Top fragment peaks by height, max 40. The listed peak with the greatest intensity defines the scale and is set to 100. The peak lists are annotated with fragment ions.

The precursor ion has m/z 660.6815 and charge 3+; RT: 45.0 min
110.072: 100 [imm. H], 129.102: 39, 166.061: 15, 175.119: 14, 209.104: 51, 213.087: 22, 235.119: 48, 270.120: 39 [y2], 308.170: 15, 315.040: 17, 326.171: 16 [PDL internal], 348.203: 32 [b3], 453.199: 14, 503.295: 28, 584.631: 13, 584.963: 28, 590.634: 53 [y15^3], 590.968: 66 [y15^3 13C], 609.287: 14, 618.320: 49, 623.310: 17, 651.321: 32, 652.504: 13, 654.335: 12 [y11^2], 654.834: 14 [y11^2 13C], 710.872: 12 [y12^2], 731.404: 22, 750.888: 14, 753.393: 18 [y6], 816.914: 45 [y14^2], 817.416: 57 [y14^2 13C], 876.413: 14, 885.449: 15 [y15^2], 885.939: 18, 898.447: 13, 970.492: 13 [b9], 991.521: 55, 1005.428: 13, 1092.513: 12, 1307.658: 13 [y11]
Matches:
1. LPHPDLPAEEKEQLLHN (strong)
PTMs: none
Intensity explained: 46%
Source protein: Ubiquitin carboxyl-terminal hydrolase 39 (USP39, Q53GS9)
Protein's organism: Homo sapiens
Neutral mass: 1979.023 Da

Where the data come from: The sample is from Homo sapiens. Precursors were fragmented using HCD.